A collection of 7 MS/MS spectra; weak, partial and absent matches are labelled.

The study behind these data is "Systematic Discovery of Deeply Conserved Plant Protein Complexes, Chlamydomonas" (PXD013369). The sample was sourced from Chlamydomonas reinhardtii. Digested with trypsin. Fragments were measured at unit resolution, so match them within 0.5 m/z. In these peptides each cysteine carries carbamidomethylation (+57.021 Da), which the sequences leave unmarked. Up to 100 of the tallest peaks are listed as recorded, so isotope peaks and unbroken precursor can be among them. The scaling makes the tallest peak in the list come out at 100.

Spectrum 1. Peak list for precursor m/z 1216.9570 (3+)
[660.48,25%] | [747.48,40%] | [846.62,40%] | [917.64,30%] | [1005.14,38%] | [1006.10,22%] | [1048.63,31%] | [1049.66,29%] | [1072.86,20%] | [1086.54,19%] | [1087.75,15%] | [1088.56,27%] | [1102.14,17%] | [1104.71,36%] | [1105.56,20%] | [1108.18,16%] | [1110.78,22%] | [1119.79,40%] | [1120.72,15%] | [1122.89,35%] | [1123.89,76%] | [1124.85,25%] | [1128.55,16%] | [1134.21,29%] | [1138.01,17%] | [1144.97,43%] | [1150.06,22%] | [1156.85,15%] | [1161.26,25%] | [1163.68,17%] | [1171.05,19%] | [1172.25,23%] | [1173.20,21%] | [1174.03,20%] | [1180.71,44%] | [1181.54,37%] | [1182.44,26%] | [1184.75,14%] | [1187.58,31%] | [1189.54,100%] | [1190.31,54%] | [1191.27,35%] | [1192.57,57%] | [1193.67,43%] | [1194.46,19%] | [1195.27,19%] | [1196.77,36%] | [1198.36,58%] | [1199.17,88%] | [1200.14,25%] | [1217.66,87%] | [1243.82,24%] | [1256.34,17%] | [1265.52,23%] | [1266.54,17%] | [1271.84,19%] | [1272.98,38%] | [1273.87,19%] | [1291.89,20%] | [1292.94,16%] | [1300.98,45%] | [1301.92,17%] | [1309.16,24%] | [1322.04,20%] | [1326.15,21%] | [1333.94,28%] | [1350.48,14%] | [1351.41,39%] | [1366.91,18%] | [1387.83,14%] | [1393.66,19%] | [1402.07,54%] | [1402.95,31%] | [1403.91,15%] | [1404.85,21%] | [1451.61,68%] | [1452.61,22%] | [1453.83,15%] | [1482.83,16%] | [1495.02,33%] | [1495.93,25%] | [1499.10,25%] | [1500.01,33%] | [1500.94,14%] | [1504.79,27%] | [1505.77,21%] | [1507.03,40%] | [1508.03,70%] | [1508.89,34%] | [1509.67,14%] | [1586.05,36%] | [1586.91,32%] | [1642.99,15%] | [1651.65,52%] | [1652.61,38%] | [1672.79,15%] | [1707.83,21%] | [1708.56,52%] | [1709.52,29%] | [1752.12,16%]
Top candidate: AAYSSGNPSLGVGAGNTPALIDETADVAMAVSSILLSK selected as M+1 - 80%; else AAYSSGN(deam)PSLGVGAGNTPALIDETADVAMAVSSILLSK - 5%; else something unlisted - 15%
Interpreted peaks (best match): 1451.61 b31(2+), 1402.07 b30(2+), 1651.65 b35(2+), 1300.98 b28(2+), 747.48 y7, 1119.79 y11, 846.62 y8, 1272.98 y26(2+), 1104.71 b12, 1586.05 b34-H2O(2+), 1495.02 b32(2+), 1048.63 y10, 917.64 y9, 1333.94 y13, 1504.79 b17, 660.48 y6, 1265.52 b27(2+), 1404.85 y14, 1707.83 b36(2+), 1291.89 b28-H2O(2+), 1072.86 y21(2+), 1105.56 b12 M+1, 1086.54 b12-H2O, 1256.34 b27-H2O(2+), 1120.72 y11 M+1, 1672.79 b19, 1387.83 y14-NH3

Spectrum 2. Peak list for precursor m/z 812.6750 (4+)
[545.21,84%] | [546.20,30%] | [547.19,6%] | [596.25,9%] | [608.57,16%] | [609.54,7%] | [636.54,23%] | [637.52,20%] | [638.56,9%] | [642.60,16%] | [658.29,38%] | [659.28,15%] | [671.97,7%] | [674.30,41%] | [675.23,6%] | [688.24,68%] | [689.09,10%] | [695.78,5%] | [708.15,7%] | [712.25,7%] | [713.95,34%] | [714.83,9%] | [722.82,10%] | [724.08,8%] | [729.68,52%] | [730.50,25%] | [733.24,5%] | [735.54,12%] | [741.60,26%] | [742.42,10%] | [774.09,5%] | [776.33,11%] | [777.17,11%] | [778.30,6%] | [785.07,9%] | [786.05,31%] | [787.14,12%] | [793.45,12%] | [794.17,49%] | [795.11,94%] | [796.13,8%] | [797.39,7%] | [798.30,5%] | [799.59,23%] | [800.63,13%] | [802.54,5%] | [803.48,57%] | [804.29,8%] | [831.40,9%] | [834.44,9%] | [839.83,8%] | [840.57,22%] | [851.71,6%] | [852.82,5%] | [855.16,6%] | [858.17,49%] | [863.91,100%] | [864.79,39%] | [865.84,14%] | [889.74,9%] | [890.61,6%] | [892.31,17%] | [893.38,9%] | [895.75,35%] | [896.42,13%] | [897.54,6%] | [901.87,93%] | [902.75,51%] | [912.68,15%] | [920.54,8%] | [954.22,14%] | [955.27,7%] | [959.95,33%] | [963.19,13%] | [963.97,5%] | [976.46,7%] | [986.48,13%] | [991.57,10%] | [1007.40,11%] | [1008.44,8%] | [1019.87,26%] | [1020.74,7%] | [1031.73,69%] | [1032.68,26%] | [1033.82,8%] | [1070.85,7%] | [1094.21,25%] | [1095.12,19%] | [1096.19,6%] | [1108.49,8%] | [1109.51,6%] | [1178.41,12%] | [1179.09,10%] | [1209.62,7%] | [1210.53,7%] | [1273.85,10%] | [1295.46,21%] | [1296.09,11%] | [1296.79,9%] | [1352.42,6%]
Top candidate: TGTLKDGKPVQLTAGQEVTITTDYALPGDEK selected as M+1 - 90%
Molecular formula: C141H232N36O51
Interpreted peaks: 863.91 b25(3+), 545.21 y5, 658.29 y6, 713.95 b21(3+), 786.05 b23(3+), 546.20 y5 M+1, 1019.87 b20(2+), 1295.46 b25(2+), 892.31 y8, 912.68 b18(2+), 659.28 y6 M+1, 963.19 b19(2+), 1178.41 b23(2+), 1007.40 y9, 893.38 y8 M+1, 1008.44 y9 M+1, 1108.49 y10, 1209.62 y11, 1210.53 y11 M+1, 1109.51 y10 M+1

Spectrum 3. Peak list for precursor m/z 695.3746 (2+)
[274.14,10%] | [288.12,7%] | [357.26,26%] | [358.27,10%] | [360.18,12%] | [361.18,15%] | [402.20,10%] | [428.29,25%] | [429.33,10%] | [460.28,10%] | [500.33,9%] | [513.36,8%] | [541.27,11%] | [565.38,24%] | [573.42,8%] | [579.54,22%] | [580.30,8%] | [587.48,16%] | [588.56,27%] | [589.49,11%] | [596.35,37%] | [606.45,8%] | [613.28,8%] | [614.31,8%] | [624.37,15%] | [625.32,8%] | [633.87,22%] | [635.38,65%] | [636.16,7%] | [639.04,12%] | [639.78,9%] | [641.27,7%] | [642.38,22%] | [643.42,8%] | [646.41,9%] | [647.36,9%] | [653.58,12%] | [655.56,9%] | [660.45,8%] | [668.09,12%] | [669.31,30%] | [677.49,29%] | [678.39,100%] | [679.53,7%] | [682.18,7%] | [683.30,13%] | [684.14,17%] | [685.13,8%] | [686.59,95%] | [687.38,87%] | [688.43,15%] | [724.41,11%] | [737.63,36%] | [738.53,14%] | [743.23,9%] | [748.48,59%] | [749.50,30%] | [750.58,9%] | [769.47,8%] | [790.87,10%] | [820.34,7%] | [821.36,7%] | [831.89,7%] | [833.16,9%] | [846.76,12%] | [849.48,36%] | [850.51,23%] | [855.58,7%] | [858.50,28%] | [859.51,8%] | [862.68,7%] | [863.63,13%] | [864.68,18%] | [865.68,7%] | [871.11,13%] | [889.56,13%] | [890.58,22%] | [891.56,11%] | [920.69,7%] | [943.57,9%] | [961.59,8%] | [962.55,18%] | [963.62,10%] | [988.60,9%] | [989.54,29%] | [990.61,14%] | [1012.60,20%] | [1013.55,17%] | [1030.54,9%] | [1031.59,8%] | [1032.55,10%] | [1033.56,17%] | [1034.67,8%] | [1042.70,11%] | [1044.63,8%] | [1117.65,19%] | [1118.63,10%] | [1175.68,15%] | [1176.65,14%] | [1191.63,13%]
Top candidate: SEALVNEFAAPLK selected as M+1 - 60%; else something unlisted - 40%
Interpreted peaks: 596.35 b6-H2O, 357.26 y3, 428.29 y4, 890.58 b8, 889.56 y8, 891.56 b8 M+1, 429.33 y4 M+1, 1032.55 b10, 500.33 b5, 646.41 y6, 988.60 y9, 743.23 b7, 961.59 b9, 288.12 b3

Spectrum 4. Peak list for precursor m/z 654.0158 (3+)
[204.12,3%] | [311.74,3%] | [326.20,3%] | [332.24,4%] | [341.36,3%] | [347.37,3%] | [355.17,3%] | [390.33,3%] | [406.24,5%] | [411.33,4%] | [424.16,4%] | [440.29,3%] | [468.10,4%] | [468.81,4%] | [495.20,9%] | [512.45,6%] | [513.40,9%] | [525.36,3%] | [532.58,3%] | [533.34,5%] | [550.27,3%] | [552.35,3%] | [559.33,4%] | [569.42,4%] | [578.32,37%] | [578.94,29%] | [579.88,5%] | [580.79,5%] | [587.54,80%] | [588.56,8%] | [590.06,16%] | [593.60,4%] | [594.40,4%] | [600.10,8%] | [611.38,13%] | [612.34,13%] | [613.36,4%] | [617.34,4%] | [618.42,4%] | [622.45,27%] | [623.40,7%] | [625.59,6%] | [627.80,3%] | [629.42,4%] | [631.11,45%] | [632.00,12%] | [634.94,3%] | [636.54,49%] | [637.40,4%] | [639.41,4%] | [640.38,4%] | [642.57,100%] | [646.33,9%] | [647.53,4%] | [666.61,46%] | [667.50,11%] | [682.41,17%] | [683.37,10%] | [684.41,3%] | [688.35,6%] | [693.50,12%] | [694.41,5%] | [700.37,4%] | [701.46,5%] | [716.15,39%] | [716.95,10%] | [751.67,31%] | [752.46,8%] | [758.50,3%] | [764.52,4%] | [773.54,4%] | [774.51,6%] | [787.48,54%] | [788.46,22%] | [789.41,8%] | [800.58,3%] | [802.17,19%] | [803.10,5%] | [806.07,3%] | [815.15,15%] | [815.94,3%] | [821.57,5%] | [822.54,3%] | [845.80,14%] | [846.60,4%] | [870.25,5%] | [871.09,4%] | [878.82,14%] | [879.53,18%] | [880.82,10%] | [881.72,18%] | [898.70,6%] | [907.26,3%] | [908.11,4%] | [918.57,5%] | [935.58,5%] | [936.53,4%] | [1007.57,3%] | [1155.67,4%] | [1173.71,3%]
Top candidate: QAASTAVAPVENGAAPAVAHK - 99%
Molecular formula: C84H138N26O28
Interpreted peaks: 666.61 y14(2+), 631.11 y13(2+), 716.15 y15(2+), 751.67 y16(2+), 622.45 y6, 802.17 y17(2+), 682.41 b8-H2O, 590.06 b13-H2O(2+), 845.80 y18(2+), 611.38 b7-H2O or y20(3+), 693.50 y7, 880.82 y19(2+), 513.40 b11(2+), 623.40 y6 M+1, 821.57 y9, 694.41 y7 M+1, 935.58 y10, 764.52 y8, 700.37 b8, 629.42 b7, 355.17 y3, 822.54 y9 M+1, 525.36 y5

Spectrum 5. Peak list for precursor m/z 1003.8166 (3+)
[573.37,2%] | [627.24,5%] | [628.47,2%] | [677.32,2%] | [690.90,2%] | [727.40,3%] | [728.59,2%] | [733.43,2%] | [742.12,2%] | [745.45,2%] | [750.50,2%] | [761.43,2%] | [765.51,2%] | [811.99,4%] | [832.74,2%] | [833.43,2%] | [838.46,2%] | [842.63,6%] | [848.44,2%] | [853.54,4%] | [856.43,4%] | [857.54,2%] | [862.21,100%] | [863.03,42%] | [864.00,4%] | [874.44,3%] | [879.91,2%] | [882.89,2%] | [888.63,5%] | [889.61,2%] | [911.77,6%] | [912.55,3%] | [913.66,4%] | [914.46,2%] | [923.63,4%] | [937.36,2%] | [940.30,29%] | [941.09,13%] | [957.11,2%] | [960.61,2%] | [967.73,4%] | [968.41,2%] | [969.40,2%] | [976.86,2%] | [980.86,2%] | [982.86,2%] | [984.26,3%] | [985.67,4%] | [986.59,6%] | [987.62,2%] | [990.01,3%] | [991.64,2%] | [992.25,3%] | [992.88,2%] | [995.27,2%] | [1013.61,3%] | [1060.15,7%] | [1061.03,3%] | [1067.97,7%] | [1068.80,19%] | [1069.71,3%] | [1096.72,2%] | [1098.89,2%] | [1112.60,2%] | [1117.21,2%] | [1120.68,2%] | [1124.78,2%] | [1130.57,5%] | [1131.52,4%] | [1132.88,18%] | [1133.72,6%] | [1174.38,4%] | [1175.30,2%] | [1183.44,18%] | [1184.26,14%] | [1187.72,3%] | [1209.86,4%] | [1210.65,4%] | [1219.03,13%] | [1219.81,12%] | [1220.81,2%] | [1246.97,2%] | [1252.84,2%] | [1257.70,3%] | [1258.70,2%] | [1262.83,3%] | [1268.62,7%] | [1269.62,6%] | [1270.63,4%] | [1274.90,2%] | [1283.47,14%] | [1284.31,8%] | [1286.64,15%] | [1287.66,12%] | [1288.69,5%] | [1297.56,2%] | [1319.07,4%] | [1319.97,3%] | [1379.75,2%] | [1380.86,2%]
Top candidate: AEATAEATEQQGVPGSGAAAAEQQKPNPSGR selected as M+1 - 65%; else AEATAEATEQQGVPGSGAAAAEQQKPN(deam)PSGR - 10%; else AEATAEATEQQGVPGSGAAAAEQQ(deam)KPNPSGR - 5%; else something unlisted - 20%
Interpreted peaks (best match): 862.21 y18(2+), 940.30 y20(2+), 1132.88 y23(2+), 1183.44 y24(2+), 1286.64 b13, 1283.47 y26(2+), 1219.03 y25(2+), 1287.66 b13 M+1, 1268.62 b13-H2O, 1130.57 b11, 1131.52 b11 M+1, 727.40 b8-H2O, 874.44 b9, 745.45 b8, 728.59 b8-H2O M+1

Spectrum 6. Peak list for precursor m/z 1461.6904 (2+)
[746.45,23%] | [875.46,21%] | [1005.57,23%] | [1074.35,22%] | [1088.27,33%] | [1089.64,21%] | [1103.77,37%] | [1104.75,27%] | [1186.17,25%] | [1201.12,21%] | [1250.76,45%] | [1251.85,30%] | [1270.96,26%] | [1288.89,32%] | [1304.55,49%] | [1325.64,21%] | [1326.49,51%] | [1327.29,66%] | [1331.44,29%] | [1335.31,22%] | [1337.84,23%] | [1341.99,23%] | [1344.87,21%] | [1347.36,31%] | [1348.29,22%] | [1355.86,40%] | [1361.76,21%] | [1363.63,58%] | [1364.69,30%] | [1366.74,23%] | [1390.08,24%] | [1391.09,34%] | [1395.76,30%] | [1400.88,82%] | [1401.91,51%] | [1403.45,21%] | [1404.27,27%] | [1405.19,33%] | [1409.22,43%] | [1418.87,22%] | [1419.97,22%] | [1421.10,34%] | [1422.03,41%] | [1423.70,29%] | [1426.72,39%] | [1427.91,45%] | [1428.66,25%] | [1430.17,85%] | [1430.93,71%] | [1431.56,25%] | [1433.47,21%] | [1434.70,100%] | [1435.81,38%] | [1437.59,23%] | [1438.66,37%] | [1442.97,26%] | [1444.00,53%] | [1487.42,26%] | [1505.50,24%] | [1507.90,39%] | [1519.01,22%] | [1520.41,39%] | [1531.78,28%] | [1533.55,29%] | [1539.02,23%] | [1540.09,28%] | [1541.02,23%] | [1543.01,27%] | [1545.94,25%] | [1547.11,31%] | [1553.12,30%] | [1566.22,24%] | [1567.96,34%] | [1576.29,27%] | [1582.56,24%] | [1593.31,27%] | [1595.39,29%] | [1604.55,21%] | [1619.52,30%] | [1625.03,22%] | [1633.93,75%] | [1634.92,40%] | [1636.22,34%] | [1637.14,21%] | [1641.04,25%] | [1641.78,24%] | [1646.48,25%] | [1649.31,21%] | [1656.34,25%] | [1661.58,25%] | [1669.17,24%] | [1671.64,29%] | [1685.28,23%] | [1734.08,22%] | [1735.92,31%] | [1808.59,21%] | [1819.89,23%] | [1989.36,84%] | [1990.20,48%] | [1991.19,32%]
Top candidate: GQEPDEFEEQVAQALFDLEATNAELK selected as M+1 - 90%
Molecular formula: C127H193N31O48
Interpreted peaks: 1434.70 y13, 1633.93 y15, 1363.63 y12, 1304.55 y23(2+), 1250.76 y11, 1634.92 y15 M+1, 1435.81 y13 M+1, 1103.77 y10, 1364.69 y12 M+1, 1251.85 y11 M+1, 1104.75 y10 M+1, 1545.94 y14-NH3, 746.45 y7, 875.46 y8

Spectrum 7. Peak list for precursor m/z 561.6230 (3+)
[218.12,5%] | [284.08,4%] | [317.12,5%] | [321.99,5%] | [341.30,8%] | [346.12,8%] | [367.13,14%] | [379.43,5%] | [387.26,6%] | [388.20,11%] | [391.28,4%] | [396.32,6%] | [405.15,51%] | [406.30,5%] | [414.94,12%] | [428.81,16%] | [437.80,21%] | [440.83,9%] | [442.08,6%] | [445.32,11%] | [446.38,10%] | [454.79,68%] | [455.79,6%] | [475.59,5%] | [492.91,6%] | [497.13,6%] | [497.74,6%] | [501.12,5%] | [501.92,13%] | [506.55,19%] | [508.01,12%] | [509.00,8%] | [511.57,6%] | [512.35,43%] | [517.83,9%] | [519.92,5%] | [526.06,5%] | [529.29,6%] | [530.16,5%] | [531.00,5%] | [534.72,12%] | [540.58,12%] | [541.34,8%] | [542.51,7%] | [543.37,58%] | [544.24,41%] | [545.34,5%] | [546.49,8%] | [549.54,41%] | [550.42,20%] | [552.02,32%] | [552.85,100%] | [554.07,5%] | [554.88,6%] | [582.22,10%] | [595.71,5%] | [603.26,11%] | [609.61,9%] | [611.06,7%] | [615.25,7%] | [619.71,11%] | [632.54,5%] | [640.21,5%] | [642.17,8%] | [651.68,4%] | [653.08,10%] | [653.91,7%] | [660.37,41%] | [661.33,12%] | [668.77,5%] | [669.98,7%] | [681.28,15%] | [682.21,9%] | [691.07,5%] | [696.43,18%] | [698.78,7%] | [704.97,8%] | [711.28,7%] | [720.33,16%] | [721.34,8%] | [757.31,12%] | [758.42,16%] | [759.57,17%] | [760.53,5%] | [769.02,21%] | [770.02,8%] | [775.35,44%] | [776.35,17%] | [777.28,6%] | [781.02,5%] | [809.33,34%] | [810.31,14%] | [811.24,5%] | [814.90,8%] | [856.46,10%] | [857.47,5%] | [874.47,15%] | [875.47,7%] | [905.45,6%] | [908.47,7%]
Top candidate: AHLMEVQVN(deam)GGTVAQK - 98%
Molecular formula: C71H119N21O24S
Interpreted peaks: 454.79 b8(2+), 405.15 b7(2+), 775.35 y8, 512.35 b9(2+), 660.37 y7, 809.33 b7, 437.80 y9(2+), 769.02 b15(2+), 776.35 y8 M+1, 681.28 b6 or y13(2+), 874.47 y9, 810.31 b7 M+1, 501.92 y10(2+), 661.33 y7 M+1, 445.32 y4, 388.20 y8(2+), 619.71 b12(2+), 603.26 y6, 582.22 b5, 856.46 y9-H2O, 704.97 b14(2+), 346.12 y3, 875.47 y9 M+1, 908.47 b8, 529.29 y5-NH3, 857.47 y9-H2O M+1